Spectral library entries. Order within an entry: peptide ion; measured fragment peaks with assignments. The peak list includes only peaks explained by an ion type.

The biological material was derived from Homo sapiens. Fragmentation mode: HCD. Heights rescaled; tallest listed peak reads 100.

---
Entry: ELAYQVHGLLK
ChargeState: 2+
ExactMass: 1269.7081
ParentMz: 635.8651
mass_to_charge: [129.103, 130.087, 136.077, 147.114, 215.140, 225.125, 228.136, 243.136, 260.198, 292.130, 296.163, 314.172, 430.304, 479.281, 514.803, 528.257, 567.365, 626.862, 666.432, 777.466, 794.496, 957.564, 1028.599]
height: [100, 9, 79, 18, 94, 9, 7, 41, 15, 8, 9, 16, 17, 14, 17, 9, 52, 55, 53, 13, 45, 60, 73]
annotation: ["y1-H2O+", "y1-NH3+", "Y immonium", "y1+", "a2+", "b2-H2O+", "internal-QV", "b2+", "y2+", "internal-YQ", "b3-H2O+", "b3+", "y4+", "y8++", "y9++", "internal-YQVH", "y5+", "precursor-H2O++", "y6+", "y7-NH3+", "y7+", "y8+", "y9+"]
Probability: 99%

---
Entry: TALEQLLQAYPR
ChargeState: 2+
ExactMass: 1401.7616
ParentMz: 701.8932
mass_to_charge: [101.072, 102.056, 136.076, 145.098, 157.134, 173.093, 175.120, 185.130, 200.104, 214.156, 215.140, 240.099, 242.151, 243.135, 255.147, 258.110, 261.125, 268.167, 272.173, 286.178, 313.189, 314.172, 353.184, 355.237, 371.195, 397.210, 415.221, 418.212, 426.271, 435.238, 476.252, 484.276, 506.276, 525.271, 543.280, 617.308, 634.335, 638.357, 656.366, 730.397, 747.420, 860.505, 971.539, 988.564, 1099.600, 1117.608, 1230.692]
height: [24, 5, 15, 90, 13, 100, 29, 7, 6, 6, 22, 10, 18, 25, 37, 14, 4, 11, 51, 29, 15, 4, 14, 11, 28, 11, 6, 6, 5, 25, 5, 7, 35, 4, 4, 10, 53, 4, 6, 5, 88, 61, 19, 71, 8, 47, 20]
annotation: ["Q immonium", "E immonium", "Y immonium", "a2+", "internal-AL-CO", "b2+", "y1+", "internal-AL", "internal-QA", "internal-QL-CO", "internal-LE-CO", "internal-EQ-H2O", "internal-QL", "internal-LE", "y2-NH3+", "internal-EQ", "internal-YP", "b3-H2O+", "y2+", "b3+", "internal-LQA", "internal-ALE", "internal-LEQ-H2O", "internal-QLL", "internal-LEQ", "b4-H2O+", "b4+", "y3-NH3+", "internal-LLQA", "y3+", "internal-LQAY", "internal-LEQL", "y4+", "b5-H2O+", "b5+", "y5-NH3+", "y5+", "b6-H2O+", "b6+", "y6-NH3+", "y6+", "y7+", "y8-NH3+", "y8+", "y9-H2O+", "y9+", "y10+"]
Probability: 99%

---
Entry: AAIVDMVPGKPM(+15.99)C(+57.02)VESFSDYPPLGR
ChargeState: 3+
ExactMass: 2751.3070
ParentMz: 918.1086
mass_to_charge: [104.053, 115.087, 120.081, 133.043, 136.076, 143.081, 175.119, 232.140, 256.165, 283.176, 328.186, 346.142, 382.245, 389.150, 442.278, 443.197, 470.261, 504.195, 522.305, 539.329, 702.392, 904.449, 1026.984, 1138.553]
height: [16, 12, 51, 7, 45, 17, 22, 16, 42, 57, 20, 24, 10, 20, 7, 7, 7, 7, 7, 65, 100, 10, 10, 25]
annotation: ["M immonium", "a2+", "F immonium", "C(cam) immonium", "Y immonium", "b2+", "y1+", "y2+", "b3+", "internal-PGK", "internal-IVD", "internal-VDM", "internal-VPGK", "internal-C(+57.02)VE", "y4+", "internal-DMVP", "b5+", "internal-PM(+15.99)C(+57.02)V", "y5-NH3+", "y5+", "y6+", "y8+", "y18++", "y10+"]
Probability: 95%
Alternatives: AAIVDM(+15.99)VPGKPMC(+57.02)VESFSDYPPLGR (confidence 5%)

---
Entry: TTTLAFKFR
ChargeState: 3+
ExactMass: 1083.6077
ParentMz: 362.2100
mass_to_charge: [120.082, 157.134, 158.093, 175.108, 175.120, 185.093, 185.129, 187.145, 191.119, 197.130, 203.104, 215.140, 217.132, 219.114, 225.646, 276.171, 286.177, 299.181, 305.162, 322.189, 334.699, 391.242, 433.260, 441.765, 450.285, 492.290, 494.277, 580.333, 597.354, 651.363, 668.391, 781.474, 882.533]
height: [25, 5, 2, 29, 15, 14, 4, 59, 5, 1, 15, 17, 3, 1, 2, 7, 4, 9, 3, 34, 18, 19, 6, 16, 30, 9, 2, 5, 49, 5, 100, 26, 2]
annotation: ["F immonium", "internal-LA-CO", "y1-NH3+", "a2+", "y1+", "b2-H2O+", "internal-LA", "internal-TL-CO", "internal-AF-CO", "internal-TL-H2O", "b2+", "internal-TL", "y3-NH3++", "internal-AF", "y3++", "internal-FK", "internal-TLA", "y4++", "y2-NH3+", "y2+", "y5++", "y6++", "y3-NH3+", "y7++", "y3+", "y8++", "internal-AFKF", "y4-NH3+", "y4+", "y5-NH3+", "y5+", "y6+", "y7+"]
Probability: 90%